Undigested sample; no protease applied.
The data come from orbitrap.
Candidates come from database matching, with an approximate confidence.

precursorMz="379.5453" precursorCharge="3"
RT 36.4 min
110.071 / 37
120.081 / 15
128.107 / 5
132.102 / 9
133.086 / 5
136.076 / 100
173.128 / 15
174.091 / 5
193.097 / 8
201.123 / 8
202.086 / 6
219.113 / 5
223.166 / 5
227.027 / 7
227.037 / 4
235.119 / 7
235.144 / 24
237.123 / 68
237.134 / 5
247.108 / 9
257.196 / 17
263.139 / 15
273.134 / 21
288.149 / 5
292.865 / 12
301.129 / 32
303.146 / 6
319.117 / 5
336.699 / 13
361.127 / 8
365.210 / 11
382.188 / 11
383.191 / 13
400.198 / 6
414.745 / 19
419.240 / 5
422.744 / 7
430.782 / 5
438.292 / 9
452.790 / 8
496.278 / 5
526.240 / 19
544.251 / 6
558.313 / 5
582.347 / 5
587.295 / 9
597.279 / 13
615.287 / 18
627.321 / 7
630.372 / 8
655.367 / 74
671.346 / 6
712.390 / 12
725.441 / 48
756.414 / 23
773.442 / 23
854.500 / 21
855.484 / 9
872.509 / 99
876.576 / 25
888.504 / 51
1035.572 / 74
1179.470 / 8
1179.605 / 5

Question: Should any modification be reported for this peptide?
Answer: None to report.

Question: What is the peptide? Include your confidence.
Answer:
* TYVTPRRPF, 99%

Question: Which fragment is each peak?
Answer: 120.081 -> F immonium, 136.076 -> Y immonium, 173.128 -> int. VT-28, 201.123 -> int. VT, 237.123 -> a2, 247.108 -> b2-18, 263.139 -> y2, 336.699 -> y5^2+, 419.240 -> y3, 558.313 -> y4-17, 655.367 -> y5-17, 756.414 -> y6-17, 773.442 -> y6, 854.500 -> y7-18, 855.484 -> y7-17, 872.509 -> y7, 1035.572 -> y8

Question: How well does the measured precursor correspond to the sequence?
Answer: Taking 379.5452 as the calculated m/z, the error equals +0.2 ppm.

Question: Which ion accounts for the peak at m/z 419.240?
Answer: m/z 419.240 is labelled y3, which refers to the last 3 residues (RPF), charge 1+.

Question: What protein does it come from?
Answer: Small ribosomal subunit protein uS4 (RPS9, P46781), residues 12 to 20.

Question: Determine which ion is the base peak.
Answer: At m/z 136.076 the ion is Y immonium, which denotes the immonium ion of tyrosine.